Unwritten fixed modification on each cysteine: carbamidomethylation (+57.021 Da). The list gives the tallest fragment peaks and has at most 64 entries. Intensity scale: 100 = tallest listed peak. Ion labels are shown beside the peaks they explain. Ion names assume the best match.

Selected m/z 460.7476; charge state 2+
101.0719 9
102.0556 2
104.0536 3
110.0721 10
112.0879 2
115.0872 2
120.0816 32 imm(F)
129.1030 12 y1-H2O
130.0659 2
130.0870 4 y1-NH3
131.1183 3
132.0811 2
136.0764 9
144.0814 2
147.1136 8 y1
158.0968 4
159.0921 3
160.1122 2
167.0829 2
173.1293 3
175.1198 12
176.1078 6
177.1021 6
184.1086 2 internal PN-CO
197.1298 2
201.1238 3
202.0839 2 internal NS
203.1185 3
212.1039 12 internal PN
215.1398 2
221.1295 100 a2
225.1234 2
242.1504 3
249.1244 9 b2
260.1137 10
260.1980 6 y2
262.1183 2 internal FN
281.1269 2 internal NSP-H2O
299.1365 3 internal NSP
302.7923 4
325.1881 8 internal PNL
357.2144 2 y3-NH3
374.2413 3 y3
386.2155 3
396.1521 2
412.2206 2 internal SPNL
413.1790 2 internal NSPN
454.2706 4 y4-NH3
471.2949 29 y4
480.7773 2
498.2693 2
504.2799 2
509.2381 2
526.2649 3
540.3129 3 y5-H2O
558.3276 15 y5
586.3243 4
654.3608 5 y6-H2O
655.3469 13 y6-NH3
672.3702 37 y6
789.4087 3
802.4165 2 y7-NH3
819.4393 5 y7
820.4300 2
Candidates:
  TFNSPNLK (prob. 99%)
Modified residues: none
Molecular formula: C41H65N11O13
Monoisotopic mass: 919.4763 Da
Matched intensity: 70%
Bond coverage: 7 of 7
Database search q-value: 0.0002
Measured neutral mass: 919.481 Da

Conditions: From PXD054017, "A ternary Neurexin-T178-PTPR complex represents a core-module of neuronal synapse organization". The study's record names Mus musculus and Rattus norvegicus. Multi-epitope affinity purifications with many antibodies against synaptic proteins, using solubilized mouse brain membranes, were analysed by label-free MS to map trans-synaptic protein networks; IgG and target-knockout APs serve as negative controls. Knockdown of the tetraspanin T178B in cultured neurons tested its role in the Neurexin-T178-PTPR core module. Cleavage enzyme: trypsin. Frag. method: HCD.